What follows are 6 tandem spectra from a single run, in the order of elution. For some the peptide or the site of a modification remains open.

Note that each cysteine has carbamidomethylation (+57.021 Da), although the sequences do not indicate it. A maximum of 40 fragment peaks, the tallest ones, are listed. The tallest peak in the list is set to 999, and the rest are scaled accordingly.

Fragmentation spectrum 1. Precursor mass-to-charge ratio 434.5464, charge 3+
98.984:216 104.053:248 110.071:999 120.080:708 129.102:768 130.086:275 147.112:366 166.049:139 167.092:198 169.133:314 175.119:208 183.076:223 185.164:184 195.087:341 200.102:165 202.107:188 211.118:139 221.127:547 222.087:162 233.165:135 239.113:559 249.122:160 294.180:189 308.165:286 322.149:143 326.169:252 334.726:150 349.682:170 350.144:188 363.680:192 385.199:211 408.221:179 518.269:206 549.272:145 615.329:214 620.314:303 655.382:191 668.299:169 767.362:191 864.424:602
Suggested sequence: AQTHPVEMNFK
Confidence: confident, 99%
Chemical formula: C57H88N16O17S
Precursor error: -4.6 ppm
Protein match: Glucose-6-phosphate 1-dehydrogenase (zwf1, A0A0K2GB65)
Observed mass: 1300.617 Da
Stretches of unproven order: A1-Q2, T3-H4, E7-M8
Peak assignments: 147.112 y1; 294.180 y2; 408.221 y3; 668.299 y5; 767.362 y6; 864.424 y7; 200.102 b2; 129.102 y1-H2O; 130.086 y1-NH3; 183.076 b2-NH3; 326.169 internal PVE; 104.053 imm(M); 110.071 imm(H); 120.080 imm(F)

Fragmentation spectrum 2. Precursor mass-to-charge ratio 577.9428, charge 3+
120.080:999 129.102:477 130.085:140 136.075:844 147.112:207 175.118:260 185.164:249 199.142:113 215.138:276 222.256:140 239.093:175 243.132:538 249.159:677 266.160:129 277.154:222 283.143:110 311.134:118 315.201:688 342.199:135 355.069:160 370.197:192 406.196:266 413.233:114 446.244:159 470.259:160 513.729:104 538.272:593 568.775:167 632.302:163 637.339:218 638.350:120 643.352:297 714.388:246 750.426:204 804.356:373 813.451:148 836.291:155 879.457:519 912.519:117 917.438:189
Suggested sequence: HKPSSMFLGDADMPAK
Confidence: fairly confident, 90%
Chemical formula: C75H118N20O23S2
Precursor error: -3.1 ppm
Protein match: Rieske iron-sulfur protein (NITMOv2_4519, A0A0K2GIW0)
Observed mass: 1730.807 Da
Stretches of unproven order: H1-K2, P3-F7, G9-D10, A11-D12, P14-A15
Peak assignments: 147.112 y1; 315.201 y3; 446.244 y4; 632.302 y6; 804.356 y8; 917.438 y9; 266.160 b2; 129.102 y1-H2O; 130.085 y1-NH3; 120.080 imm(F)

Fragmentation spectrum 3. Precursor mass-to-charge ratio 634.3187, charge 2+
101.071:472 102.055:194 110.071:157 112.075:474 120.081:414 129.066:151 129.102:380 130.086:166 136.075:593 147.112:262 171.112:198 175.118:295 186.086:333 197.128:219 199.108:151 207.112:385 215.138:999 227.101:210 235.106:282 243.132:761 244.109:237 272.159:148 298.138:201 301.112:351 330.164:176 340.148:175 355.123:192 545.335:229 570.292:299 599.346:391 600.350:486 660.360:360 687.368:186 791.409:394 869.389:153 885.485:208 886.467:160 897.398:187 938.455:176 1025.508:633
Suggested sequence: LESFMDELRK
Confidence: confident, 99%
Chemical formula: C55H90N14O18S
Precursor error: -3.9 ppm
Protein match: Chorismate synthase (aroC, A0A0K2GA01)
Observed mass: 1266.623 Da
Stretches of unproven order: L1-E2, E7-R9
Peak assignments: 147.112 y1; 545.335 y4; 660.360 y5; 791.409 y6; 938.455 y7; 1025.508 y8; 243.132 b2; 330.164 b3; 129.102 y1-H2O; 130.086 y1-NH3; 215.138 a2; 102.055 imm(E); 120.081 imm(F)

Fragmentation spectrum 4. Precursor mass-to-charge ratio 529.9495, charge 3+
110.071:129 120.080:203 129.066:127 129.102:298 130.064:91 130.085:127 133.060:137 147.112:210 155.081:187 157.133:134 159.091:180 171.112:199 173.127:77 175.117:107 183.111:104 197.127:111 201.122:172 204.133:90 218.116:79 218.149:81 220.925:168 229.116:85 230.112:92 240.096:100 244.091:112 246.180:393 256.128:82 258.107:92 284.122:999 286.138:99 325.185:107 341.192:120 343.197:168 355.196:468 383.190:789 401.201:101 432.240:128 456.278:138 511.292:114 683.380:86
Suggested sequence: LGADISIEHGYITAK
Confidence: tentative, 60%
Observed mass: 1586.827 Da
Peak assignments: 147.112 y1; 218.149 y2; 171.112 b2; 129.102 y1-H2O; 130.085 y1-NH3; 201.122 y2-NH3; 110.071 imm(H)

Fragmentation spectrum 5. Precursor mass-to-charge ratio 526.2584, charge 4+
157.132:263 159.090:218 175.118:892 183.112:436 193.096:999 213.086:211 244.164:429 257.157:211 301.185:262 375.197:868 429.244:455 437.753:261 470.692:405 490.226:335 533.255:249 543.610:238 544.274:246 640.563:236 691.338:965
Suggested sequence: EFKDAHDDVQLIFDGAGPK
Confidence: fairly confident, 90%
Chemical formula: C94H140N24O31
Precursor error: -3.4 ppm
Protein match: DsrE family protein (NITMOv2_4227, A0A0K2GI45)
Observed mass: 2101.004 Da
Stretches of unproven order: E1-I12, G15-A16, P18-K19
Peak assignments: 244.164 y2; 301.185 y3; 429.244 y5; 544.274 y6; 691.338 y7; 470.692 b8-H2O^2

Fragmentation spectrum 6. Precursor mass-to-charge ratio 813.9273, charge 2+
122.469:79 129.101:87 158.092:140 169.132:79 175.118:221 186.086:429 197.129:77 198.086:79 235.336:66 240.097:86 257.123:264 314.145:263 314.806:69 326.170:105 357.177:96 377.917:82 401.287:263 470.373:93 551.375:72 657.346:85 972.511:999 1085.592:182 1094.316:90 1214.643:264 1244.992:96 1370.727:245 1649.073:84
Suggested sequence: NAAGVELPVEMDLIR
Confidence: confident, 99%
Chemical formula: C70H119N19O23S
Precursor error: -2.9 ppm
Protein match: histidine kinase (NITMOv2_3631, A0A0K2GGD8)
Observed mass: 1625.840 Da
Stretches of unproven order: N1-A2, P8-D12
Peak assignments: 175.118 y1; 401.287 y3; 972.511 y8; 1085.592 y9; 1214.643 y10; 1370.727 y12; 186.086 b2; 257.123 b3; 314.145 b4; 240.097 b3-NH3; 158.092 a2; 169.132 internal PV-CO; 197.129 internal PV; 326.170 internal PVE; 357.177 internal AGVE

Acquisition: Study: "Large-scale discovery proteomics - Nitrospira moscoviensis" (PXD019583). The sample was obtained from Nitrospira moscoviensis. The sample: run type: fraction series; strain: M-1; genome: NZ_CP011801.1; material: cells; medium: NOB mineral salts medium with nitrite; setting: membrane bioreactor, steady state; extract: soluble protein fraction, high pH reversed-phase fractionated; fraction: high pH fraction 4. Proteolysis: trypsin. Note that the instrument was Q Exactive.